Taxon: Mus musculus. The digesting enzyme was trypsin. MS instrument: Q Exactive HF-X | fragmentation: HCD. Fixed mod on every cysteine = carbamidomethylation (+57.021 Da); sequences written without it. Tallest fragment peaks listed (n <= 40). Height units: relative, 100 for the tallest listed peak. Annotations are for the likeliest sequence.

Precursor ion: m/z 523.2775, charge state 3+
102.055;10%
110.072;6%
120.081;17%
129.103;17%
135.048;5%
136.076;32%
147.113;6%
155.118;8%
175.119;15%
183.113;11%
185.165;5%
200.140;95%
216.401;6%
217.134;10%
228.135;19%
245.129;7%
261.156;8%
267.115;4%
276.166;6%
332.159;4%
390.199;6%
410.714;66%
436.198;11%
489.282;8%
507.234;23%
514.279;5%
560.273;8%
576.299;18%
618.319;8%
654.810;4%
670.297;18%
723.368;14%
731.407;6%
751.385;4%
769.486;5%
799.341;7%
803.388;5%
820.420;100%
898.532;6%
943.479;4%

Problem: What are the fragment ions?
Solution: 175.12 is y1 +R; 276.17 is y2 +T; 436.20 is y3 +C; 507.23 is y4 +A; 670.30 is y5 +Y; 799.34 is y6 +E; 769.49 is b7; 898.53 is b8 +E; 102.06 is immonium E; 136.08 is immonium Y

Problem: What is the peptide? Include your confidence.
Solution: KLIELTAEYACTR (very high)